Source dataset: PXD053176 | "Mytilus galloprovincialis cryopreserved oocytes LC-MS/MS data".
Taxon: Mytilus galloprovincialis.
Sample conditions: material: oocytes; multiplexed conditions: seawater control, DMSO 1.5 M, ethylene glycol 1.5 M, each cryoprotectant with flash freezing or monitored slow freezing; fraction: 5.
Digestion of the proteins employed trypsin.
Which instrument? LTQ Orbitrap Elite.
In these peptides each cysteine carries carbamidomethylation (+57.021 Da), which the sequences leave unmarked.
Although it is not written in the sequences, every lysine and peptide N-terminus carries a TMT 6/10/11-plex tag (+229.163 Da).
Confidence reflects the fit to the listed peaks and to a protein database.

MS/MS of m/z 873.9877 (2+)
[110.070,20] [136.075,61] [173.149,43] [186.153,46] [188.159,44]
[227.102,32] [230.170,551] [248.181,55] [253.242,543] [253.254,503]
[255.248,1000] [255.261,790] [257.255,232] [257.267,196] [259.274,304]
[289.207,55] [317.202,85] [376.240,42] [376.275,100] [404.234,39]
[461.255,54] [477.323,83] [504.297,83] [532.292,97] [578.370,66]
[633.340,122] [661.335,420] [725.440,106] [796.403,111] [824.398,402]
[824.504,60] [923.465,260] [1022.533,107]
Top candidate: SSGAEYVVFTTK (confident)
Mass error: +0.2 ppm
Bond coverage: 11 of 11
Stretches of unproven order: none
Assignments:
[110.070,20](n/a) [136.075,61](imm(Y)) [173.149,43](n/a) [186.153,46](n/a) [188.159,44](n/a)
[227.102,32](n/a) [230.170,551](tag ion) [248.181,55](n/a) [253.242,543](n/a) [253.254,503](n/a)
[255.248,1000](n/a) [255.261,790](n/a) [257.255,232](n/a) [257.267,196](n/a) [259.274,304](n/a)
[289.207,55](a1) [317.202,85](b1) [376.240,42](a2) [376.275,100](y1) [404.234,39](b2)
[461.255,54](b3) [477.323,83](y2) [504.297,83](a4) [532.292,97](b4) [578.370,66](y3)
[633.340,122](a5) [661.335,420](b5) [725.440,106](y4) [796.403,111](a6) [824.398,402](b6)
[824.504,60](y5) [923.465,260](b7) [1022.533,107](b8)